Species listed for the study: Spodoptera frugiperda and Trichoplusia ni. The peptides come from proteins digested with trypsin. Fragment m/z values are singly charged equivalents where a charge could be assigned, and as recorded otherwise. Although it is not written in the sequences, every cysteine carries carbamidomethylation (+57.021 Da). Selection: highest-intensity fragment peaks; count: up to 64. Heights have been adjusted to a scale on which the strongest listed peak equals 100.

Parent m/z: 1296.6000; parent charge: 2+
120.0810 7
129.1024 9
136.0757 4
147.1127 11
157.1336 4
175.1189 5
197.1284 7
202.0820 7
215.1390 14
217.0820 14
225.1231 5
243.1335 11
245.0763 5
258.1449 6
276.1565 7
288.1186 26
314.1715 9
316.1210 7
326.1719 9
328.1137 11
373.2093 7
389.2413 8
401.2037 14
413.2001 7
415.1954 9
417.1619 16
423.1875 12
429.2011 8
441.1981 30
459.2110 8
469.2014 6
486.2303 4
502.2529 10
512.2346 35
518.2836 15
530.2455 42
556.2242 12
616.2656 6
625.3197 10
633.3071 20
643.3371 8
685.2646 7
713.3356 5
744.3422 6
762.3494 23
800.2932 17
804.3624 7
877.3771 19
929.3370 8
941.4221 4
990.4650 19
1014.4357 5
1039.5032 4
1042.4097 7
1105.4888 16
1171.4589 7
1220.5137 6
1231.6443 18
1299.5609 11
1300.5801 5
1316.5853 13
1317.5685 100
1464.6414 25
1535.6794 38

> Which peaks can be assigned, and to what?
120.0810 -> imm(F), 129.1024 -> y1-H2O, 147.1127 -> y1, 202.0820 -> int SN, 215.1390 -> a2, 217.0820 -> int TD, 225.1231 -> b2-H2O, 243.1335 -> b2, 245.0763 -> int DE, 258.1449 -> y2-H2O, 276.1565 -> y2, 288.1186 -> int TDA, 326.1719 -> b3-H2O, 328.1137 -> int PN[Deamidated]D, 389.2413 -> y3, 401.2037 -> int ITDA, 415.1954 -> int SNNV, 441.1981 -> b4-H2O, 459.2110 -> b4, 502.2529 -> a5, 512.2346 -> b5-H2O, 518.2836 -> y4, 530.2455 -> b5, 556.2242 -> int PN[Deamidated]DID, 625.3197 -> b6-H2O, 633.3071 -> y5, 643.3371 -> b6, 685.2646 -> int PN[Deamidated]DIDE, 744.3422 -> y6-H2O, 762.3494 -> y6, 877.3771 -> y7, 941.4221 -> b9-NH3, 990.4650 -> y8, 1039.5032 -> b10-H2O, 1105.4888 -> y9, 1220.5137 -> y10, 1299.5609 -> y11-H2O, 1317.5685 -> y11, 1464.6414 -> y12, 1535.6794 -> y13

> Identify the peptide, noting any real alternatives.
EITDAISNNVAFPN[Deamidated]DIDEDELEK
Assignment confidence: 98%
Could also be: none in contention

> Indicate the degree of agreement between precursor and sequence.
Computed m/z 1296.5954, giving +3.5 ppm error.